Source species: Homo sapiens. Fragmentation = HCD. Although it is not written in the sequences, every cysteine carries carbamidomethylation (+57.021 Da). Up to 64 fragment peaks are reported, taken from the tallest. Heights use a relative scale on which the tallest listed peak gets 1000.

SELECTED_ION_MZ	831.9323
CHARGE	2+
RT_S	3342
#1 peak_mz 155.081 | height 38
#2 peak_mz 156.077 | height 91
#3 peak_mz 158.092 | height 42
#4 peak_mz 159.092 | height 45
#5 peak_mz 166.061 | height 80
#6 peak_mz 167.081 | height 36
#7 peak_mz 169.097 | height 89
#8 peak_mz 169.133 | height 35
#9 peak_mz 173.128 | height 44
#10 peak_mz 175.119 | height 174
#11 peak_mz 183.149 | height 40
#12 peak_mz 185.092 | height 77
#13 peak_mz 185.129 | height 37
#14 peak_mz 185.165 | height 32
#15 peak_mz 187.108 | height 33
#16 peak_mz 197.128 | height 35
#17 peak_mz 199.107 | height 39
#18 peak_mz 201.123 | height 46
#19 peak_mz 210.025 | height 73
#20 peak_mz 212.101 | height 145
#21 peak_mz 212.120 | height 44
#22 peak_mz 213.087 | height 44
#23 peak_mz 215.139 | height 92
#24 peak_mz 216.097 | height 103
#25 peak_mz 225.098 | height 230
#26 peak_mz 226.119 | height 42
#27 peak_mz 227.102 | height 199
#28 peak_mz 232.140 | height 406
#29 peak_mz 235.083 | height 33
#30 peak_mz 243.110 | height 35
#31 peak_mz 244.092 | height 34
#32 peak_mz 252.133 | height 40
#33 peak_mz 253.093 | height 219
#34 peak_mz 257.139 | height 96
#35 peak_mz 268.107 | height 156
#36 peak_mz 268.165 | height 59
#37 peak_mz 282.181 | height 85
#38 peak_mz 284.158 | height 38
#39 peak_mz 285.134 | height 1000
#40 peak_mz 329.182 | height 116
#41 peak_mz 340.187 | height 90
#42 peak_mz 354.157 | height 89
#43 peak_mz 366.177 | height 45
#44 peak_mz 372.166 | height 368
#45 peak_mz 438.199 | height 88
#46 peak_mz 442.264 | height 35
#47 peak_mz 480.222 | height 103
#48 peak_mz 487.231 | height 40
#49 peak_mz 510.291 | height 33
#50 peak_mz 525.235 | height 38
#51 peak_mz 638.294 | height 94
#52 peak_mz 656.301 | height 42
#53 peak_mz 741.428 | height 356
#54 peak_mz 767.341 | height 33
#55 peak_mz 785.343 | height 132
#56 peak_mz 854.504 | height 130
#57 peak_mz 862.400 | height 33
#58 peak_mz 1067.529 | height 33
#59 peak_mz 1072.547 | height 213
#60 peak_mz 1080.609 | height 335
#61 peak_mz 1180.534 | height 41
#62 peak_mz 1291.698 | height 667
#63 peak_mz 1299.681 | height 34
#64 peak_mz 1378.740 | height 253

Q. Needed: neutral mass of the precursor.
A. It is 1661.850 Da, since (m/z − 1.00728) × 2 gives that value.

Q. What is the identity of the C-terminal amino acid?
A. The residue is arginine (R).

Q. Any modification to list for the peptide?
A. No reportable modification.

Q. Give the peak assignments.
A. y(1) +R = 175.119, y(2) +G = 232.140, y(7) = 741.428, y(8) +I = 854.504, y(10) +PE = 1080.609, y(12) +PN = 1291.698, y(13) +S = 1378.740, b(2) +FH = 285.134, b(3) +S = 372.166, y(1)-NH3 = 158.092, b(3)-H2O = 354.157, b(12)-NH3 = 1299.681, a(2) = 257.139, internal-SP-H2O = 167.081, internal-PA = 169.097, internal-SP = 185.092, internal-AL = 185.129, internal-PE-CO = 199.107, internal-PN = 212.101, internal-HS = 225.098, internal-PE = 227.102, internal-IPA = 282.181, internal-PEI = 340.187, internal-PNPE = 438.199, internal-PALLD = 510.291

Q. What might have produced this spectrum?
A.
1) FHSPNPEIPALLDGR [very high, 99%]

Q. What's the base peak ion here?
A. Peak m/z 285.134 -> b(2): the first 2 residues (FH), charge 1+.